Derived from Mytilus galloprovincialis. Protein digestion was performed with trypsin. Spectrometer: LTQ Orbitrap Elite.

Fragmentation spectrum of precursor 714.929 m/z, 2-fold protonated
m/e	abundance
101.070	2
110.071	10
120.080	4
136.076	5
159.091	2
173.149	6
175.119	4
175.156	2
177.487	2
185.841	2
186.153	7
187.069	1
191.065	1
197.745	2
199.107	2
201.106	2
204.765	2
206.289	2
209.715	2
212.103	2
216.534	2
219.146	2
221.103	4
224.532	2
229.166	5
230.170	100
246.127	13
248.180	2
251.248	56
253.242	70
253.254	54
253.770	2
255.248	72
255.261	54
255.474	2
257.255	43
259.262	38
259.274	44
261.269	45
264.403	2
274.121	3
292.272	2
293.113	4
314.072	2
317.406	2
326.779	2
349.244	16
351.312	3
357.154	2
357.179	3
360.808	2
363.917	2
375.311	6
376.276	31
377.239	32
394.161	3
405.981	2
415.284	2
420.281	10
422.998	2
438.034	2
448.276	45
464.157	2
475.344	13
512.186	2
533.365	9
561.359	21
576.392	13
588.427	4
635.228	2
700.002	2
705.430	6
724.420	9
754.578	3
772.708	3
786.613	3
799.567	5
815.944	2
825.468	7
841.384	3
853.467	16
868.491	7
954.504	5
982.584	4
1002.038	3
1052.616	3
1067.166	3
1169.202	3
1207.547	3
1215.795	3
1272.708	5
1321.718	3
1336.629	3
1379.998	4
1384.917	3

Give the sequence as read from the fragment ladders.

The precursor's neutral mass is 1427.843 Da, given m/z 714.929 and charge 2+.

y series, read from the C-terminus, starting from water plus a proton (19.018):
y1 376.276: +357.258 = K(+229.16)
y2 475.344: +99.068 = V
y3 576.392: +101.048 = T
y4 705.430: +129.038 = E
y5 868.491: +163.061 = Y
y7 1052.616: +184.125 = a gap, perhaps A + L/I
From the final y ion to the whole peptide (MH+): 376.23 = F with the terminal +229.16

Reading the b ions from the N-terminus, with a proton (1.007) as the start:
b1 377.239: +376.232 = F with the terminal +229.16
b2 448.276: +71.037 = A
b3 561.359: +113.083 = L/I
b4 724.420: +163.061 = Y
b5 853.467: +129.047 = E
b6 954.504: +101.037 = T
Mass difference, last b ion to MH+ minus H2O: 456.34 = a gap, perhaps K(+229.16) + V

The matched peptide reads (+229.16)-FAIYETVK(+229.16) and has a calculated mass of 1427.843 Da. Note that the steps do not separate L from I.

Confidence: 99%
Peak identities:
y1	376.276
y2	475.344
y3	576.392
y4	705.430
y5	868.491
y7	1052.616
b1	377.239
b2	448.276
b3	561.359
b4	724.420
b5	853.467
b6	954.504
a1	349.244
a2	420.281
a3	533.365
a5	825.468
internal-YET	394.161
imm F	120.080
imm Y	136.076
cleaved tag	230.170